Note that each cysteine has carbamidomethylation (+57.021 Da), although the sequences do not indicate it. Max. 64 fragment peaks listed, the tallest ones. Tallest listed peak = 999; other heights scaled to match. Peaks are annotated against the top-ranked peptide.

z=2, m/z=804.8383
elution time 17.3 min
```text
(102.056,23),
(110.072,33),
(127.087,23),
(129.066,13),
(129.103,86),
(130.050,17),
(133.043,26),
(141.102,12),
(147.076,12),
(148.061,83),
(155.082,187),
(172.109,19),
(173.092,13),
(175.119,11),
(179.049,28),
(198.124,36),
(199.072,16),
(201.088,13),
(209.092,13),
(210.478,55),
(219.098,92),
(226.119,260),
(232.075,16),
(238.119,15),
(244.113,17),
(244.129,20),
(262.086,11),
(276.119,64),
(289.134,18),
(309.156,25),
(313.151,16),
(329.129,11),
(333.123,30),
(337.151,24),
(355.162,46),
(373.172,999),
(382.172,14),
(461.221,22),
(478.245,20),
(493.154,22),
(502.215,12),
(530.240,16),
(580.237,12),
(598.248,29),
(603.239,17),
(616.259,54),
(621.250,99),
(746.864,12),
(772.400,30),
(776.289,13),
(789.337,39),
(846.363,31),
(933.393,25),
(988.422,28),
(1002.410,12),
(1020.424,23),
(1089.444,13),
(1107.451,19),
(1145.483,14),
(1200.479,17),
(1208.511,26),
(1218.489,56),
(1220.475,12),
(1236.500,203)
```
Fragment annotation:
- Imm-E, 102.06
- internal-PG-CO, 127.09
- internal-AG, 129.07
- y(1)-H2O, 130.05
- Imm-C(cam), 133.04
- y(1), 148.06
- internal-PG, 155.08
- internal-TA, 173.09
- y(2)-H2O, 201.09
- y(2), 219.10
- internal-PAG, 226.12
- internal-AC, 232.08
- internal-CT, 262.09
- y(3), 276.12
- b(2), 289.13
- internal-PAGS, 313.15
- internal-ACP, 329.13
- internal-CTA, 333.12
- y(4)-H2O, 355.16
- y(4), 373.17
- b(4), 461.22
- internal-CTAC, 493.15
- y(5), 502.22
- b(5)-H2O, 603.24
- b(5), 621.25
- b(7), 789.34
- b(8), 846.36
- b(9), 933.39
- y(11), 988.42
- b(10)-H2O, 1002.41
- b(10), 1020.42
- b(11)-H2O, 1089.44
- b(11), 1107.45
- a(12), 1208.51
- b(12)-H2O, 1218.49
- b(12), 1236.50
Suggested sequence: KCTACPAGSSSEPGAE (confidence 99%)
Mods: only the fixed ones
Calculated monoisotopic mass: 1607.6556 Da
Intensity explained: 80%
Cleavages seen: 12 of 15
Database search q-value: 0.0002
Measured neutral mass: 1607.662 Da
Order not shown by the fragments: K1-C2, T3-A4, P6-A7

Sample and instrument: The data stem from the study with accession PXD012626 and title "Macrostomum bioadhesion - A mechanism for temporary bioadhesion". Sample organism: Macrostomum lignano. Proteins were digested with Lys-N. Run on Q Exactive, fragmented with HCD.